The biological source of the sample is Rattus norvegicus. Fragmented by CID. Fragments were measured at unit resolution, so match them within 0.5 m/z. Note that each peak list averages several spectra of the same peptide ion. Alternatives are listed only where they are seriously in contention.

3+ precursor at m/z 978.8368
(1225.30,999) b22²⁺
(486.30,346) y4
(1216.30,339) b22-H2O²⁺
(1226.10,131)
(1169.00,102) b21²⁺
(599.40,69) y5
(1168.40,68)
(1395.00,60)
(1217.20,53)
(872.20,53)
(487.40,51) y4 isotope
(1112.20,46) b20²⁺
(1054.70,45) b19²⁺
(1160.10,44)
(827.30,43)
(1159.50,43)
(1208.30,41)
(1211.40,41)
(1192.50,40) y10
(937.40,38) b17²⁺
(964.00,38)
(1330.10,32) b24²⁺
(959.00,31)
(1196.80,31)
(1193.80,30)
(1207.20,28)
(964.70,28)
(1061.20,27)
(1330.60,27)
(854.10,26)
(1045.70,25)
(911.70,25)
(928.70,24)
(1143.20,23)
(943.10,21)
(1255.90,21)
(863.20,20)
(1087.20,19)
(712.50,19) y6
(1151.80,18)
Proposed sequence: GFDPVSTVLHELTFQAMAYDLLPIEK (prob. 0.90)
PTMs: none | Monoisotopic mass: 2933.4885 Da | Intensity explained: 67% | Cleavages seen: 7 of 25